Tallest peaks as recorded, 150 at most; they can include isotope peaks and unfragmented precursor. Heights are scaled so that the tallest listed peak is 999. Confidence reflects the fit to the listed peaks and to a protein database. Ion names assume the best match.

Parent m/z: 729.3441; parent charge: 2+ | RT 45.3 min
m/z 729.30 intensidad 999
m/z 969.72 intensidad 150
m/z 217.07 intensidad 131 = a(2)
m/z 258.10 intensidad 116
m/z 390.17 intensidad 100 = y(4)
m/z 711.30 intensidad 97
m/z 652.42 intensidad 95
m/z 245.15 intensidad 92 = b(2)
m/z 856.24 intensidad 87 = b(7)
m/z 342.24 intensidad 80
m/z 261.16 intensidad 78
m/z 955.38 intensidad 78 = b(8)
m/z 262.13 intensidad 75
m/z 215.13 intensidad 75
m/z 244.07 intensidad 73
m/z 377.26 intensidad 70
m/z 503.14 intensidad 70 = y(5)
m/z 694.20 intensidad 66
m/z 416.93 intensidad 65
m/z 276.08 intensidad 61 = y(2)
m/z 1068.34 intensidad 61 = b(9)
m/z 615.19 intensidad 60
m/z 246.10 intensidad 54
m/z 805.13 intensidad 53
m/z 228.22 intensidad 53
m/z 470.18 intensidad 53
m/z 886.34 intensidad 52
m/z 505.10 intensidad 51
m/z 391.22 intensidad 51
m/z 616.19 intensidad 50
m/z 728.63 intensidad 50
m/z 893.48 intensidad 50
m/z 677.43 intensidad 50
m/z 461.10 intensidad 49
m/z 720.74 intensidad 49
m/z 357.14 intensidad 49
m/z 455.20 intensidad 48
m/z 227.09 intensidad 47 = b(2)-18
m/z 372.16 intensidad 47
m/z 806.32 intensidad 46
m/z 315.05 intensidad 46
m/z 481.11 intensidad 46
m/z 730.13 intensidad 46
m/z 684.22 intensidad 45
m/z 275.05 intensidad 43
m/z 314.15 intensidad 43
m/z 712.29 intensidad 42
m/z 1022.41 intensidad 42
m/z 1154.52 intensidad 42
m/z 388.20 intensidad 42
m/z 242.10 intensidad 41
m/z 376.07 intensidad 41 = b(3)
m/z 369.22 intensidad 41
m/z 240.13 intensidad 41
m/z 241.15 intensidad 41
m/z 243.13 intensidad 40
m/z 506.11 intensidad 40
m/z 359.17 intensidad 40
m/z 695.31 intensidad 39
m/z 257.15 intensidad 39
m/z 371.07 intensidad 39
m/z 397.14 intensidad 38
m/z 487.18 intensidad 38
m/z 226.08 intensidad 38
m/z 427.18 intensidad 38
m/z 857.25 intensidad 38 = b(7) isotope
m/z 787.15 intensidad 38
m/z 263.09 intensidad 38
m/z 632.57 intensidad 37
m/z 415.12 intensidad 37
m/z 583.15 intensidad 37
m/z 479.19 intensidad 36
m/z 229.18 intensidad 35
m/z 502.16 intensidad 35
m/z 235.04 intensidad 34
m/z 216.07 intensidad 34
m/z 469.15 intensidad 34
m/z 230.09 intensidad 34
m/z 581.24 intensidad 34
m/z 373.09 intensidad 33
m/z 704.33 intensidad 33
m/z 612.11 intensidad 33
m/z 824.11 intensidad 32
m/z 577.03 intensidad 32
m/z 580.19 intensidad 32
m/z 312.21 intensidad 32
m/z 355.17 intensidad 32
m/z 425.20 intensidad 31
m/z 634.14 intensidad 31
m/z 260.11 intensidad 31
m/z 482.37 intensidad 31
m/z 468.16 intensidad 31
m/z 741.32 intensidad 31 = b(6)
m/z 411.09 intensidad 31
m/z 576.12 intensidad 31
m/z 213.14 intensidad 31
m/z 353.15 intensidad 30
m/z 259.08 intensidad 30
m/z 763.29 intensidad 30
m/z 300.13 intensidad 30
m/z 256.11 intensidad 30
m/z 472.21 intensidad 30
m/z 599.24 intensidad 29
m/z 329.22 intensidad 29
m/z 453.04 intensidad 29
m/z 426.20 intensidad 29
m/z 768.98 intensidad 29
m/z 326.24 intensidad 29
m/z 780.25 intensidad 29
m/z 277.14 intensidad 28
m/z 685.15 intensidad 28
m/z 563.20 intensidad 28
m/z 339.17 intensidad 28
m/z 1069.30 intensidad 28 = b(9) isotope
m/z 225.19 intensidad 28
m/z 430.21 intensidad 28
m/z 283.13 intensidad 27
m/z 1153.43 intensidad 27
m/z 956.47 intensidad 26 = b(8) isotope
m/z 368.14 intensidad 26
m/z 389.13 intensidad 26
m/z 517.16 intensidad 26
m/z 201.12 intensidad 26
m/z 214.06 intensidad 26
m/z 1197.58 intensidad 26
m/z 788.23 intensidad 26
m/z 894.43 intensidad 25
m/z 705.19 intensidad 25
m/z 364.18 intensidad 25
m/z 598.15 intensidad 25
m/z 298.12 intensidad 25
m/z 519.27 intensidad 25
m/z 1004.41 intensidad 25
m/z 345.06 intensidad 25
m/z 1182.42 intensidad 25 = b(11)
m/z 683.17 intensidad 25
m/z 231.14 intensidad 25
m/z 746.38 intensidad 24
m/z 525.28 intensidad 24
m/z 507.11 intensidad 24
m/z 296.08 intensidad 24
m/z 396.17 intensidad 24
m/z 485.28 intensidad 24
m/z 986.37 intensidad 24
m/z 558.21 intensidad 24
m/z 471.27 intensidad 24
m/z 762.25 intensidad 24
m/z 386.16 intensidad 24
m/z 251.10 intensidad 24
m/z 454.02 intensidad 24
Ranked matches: {"MLMLDHDVLGGEQ": "secure, 99%"}
Calculated mass: 1456.6690 Da; Precursor error: +3.2 ppm; Protein: N-acetyl-alpha-D-glucosaminyl L-malate deacetylase 1 (bshB1, P42981); Order taken from the database: M1-L2, L4-H6, E12-Q13

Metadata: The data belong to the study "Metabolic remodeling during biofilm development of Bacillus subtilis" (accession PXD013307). This one is from Bacillus subtilis subsp. subtilis NCIB 3610 = ATCC 6051 = DSM 10. Conditions of this sample: strain: NCIB 3610; material: pellicle biofilm cells; time: 28 h. The peptides result from digestion with trypsin. Ion dissociation was performed by HCD. Fragments were measured at unit resolution, so match them within 0.5 m/z.